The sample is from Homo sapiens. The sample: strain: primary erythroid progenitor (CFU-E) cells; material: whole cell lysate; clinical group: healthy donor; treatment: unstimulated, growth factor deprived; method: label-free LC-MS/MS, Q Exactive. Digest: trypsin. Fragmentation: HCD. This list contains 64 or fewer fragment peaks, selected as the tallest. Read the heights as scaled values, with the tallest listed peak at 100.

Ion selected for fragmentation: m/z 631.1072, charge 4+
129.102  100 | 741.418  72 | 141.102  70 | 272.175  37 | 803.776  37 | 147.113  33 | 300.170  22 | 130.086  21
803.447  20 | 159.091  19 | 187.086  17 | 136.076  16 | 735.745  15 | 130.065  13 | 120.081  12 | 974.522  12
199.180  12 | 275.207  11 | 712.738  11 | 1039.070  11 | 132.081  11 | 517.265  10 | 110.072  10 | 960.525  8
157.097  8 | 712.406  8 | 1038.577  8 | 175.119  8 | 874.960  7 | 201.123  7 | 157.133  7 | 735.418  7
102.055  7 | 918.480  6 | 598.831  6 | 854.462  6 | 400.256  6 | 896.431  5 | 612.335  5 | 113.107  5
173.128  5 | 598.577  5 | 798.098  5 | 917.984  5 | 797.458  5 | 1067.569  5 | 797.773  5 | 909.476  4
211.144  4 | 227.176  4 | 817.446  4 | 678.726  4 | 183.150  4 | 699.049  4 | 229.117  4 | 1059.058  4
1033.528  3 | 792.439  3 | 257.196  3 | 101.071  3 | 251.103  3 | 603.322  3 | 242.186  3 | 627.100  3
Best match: LWSTFHRPELVRPALENSLKK
Match probability: 90%
PTMs: none; Formula: C116H185N33O30; Calculated monoisotopic mass: 2520.3965 Da; Error: +1.3 ppm; Explained intensity: 55%; Neutral mass: 2520.400 Da; Order not shown by the fragments: F5-S18
Ions assigned: 102.06 is imm E, 110.07 is imm H, 120.08 is imm F, 129.10 is y1-H2O, 130.09 is y1-NH3, 147.11 is y1, 159.09 is imm W, 257.20 is y2-H2O, 272.18 is a2, 275.21 is y2, 300.17 is b2, 678.73 is y17^3, 712.41 is y18^3, 712.74 is y18^3 isotope, 741.42 is y19^3, 792.44 is b20^3, 803.45 is y20^3, 803.78 is y20^3 isotope, 1059.06 is b18-NH3^2, 1067.57 is b18^2